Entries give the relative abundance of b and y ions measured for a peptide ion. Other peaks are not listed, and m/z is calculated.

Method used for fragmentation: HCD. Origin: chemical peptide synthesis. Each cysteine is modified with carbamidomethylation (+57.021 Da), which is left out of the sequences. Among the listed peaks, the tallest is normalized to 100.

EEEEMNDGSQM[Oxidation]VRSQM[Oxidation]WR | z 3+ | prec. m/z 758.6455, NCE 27
(175.119 7) (y1), (259.092 34) (b2), (440.216 8) (y6++), (489.751 7) (y7++),
(563.268 9) (y8++), (627.298 7) (y9++), (670.814 15) (y10++), (699.324 66) (y11++),
(723.324 6) (y5), (756.838 33) (y12++), (813.859 100) (y13++), (879.379 75) (y14++),
(943.901 27) (y15++), (1008.422 35) (y16++), (1072.943 6) (y17++)

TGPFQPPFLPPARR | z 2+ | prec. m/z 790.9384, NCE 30
(175.119 69) (y1), (256.129 6) (b3), (403.198 21) (b4), (525.814 100) (y9++),
(531.256 39) (b5), (596.363 37) (y5), (628.309 8) (b6), (711.904 38) (y12++),
(740.415 13) (y13++), (953.568 12) (y8), (985.514 8) (b9), (1050.621 89) (y9),
(1406.758 25) (b13)

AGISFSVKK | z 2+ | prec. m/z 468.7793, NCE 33
(129.066 10) (b2), (147.113 31) (y1), (242.150 11) (b3), (275.208 35) (y2),
(304.692 1) (y5++), (329.182 13) (b4), (348.208 6) (y6++), (374.276 8) (y3),
(404.750 6) (y7++), (433.261 10) (y8++), (461.308 31) (y4), (608.377 37) (y5),
(695.409 100) (y6), (808.493 10) (y7), (865.514 11) (y8)

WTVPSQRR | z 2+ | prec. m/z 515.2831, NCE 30
(175.119 50) (y1), (288.134 56) (b2), (322.185 94) (y5++), (371.720 41) (y6++),
(387.203 2) (b3), (422.243 23) (y7++), (484.255 7) (b4), (546.311 6) (y4),
(643.363 100) (y5), (742.432 22) (y6), (843.480 19) (y7), (855.447 16) (b7)

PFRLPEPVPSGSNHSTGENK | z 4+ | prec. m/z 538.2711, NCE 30
(131.081 2) (y2++), (147.113 8) (y1), (245.128 2) (b2), (257.660 2) (b4++),
(261.156 11) (y2), (306.187 3) (b5++), (370.708 20) (b6++), (386.683 1) (y7++),
(401.230 2) (b3), (405.518 22) (y12+++), (419.235 94) (b7++), (447.220 2) (y4),
(468.769 10) (b8++), (487.220 1) (y9++), (514.314 5) (b4), (515.731 7) (y10++),
(548.267 4) (y5), (559.247 14) (y11++), (607.773 100) (y12++), (635.299 8) (y6),
(657.308 3) (y13++), (685.008 3) (y19+++), (705.834 3) (y14++), (740.409 32) (b6),
(758.389 2) (b14++), (772.358 3) (y7), (936.530 10) (b8), (1030.455 2) (y10),
(1117.487 3) (y11), (1214.540 3) (y12)

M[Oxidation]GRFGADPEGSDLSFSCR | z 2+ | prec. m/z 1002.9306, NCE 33
(175.119 9) (y1), (205.064 1) (b2), (335.150 2) (y2), (361.165 1) (b3),
(422.182 2) (y3), (569.250 2) (y4), (618.751 1) (b12++), (627.775 1) (y11++),
(636.292 1) (b6), (656.282 4) (y5), (685.288 1) (y12++), (751.319 44) (b7),
(769.366 31) (y6), (884.393 2) (y7), (929.413 5) (y17++), (971.425 100) (y8),
(977.415 2) (b9), (1028.447 11) (y9), (1157.489 1) (y10), (1236.495 8) (b12),
(1254.542 92) (y11), (1349.579 1) (b13), (1369.569 2) (y12), (1436.611 1) (b14),
(1497.627 2) (y14), (1644.696 2) (y15)

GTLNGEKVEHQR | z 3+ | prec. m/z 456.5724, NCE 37
(159.076 23) (b2), (175.119 30) (y1), (220.622 7) (y3++), (303.178 25) (y2),
(334.677 4) (y5++), (398.725 23) (y6++), (440.236 55) (y3), (463.246 4) (y7++),
(491.757 44) (y8++), (548.778 55) (y9++), (569.279 94) (y4), (597.299 4) (b11++),
(605.320 17) (y10++), (668.347 100) (y5), (796.442 39) (y6), (925.485 5) (y7),
(982.506 14) (y8)